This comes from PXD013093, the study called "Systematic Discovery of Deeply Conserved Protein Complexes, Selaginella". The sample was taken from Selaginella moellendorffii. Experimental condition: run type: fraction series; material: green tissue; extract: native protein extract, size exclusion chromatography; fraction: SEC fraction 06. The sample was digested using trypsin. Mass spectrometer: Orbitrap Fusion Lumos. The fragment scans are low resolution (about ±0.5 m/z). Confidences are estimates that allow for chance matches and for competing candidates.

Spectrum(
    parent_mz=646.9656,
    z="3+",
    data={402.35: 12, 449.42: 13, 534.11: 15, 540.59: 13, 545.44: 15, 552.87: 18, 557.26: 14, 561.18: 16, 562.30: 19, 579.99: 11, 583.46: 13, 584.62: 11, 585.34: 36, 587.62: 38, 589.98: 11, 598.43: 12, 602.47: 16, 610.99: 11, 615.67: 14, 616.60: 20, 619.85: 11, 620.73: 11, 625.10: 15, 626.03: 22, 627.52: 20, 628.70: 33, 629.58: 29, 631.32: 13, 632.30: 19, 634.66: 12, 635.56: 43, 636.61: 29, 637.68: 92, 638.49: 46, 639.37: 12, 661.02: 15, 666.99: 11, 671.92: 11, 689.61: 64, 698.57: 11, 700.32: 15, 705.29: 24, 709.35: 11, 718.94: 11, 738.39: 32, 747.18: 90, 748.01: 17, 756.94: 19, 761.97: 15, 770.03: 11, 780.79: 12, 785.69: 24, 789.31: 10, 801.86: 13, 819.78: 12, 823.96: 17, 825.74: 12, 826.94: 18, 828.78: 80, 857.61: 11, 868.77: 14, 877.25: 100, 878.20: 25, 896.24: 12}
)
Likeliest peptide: WPYN[+0.9840]GFFEAQDHASIR
P(correct): 90%
Modifications: deamidation on N4
Elemental formula: C90H119N23O26
Theoretical neutral mass: 1937.8697 Da
Explained intensity: 33%
Bond coverage: 8 of 15
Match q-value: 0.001
From protein: Cytochrome c domain-containing protein (SELMODRAFT_177642, D8S7R5)
Residues: 67-82
Species: Selaginella moellendorffii
Observed mass: 1937.875 Da
Stretches of unproven order: Y3-N4, F7-E8, Q10-D11, H12-R16
Labelled peaks:
| m/z | ion |
|---|---|
| 449.42 | y8++ |
| 557.26 | b9++ |
| 562.30 | b4+ |
| 583.46 | y5+ |
| 585.34 | y15+++ |
| 587.62 | y10++ |
| 661.02 | y11++ |
| 689.61 | y12++ |
| 747.18 | y13++ or b12++ |
| 828.78 | y14++ |
| 877.25 | y15++ |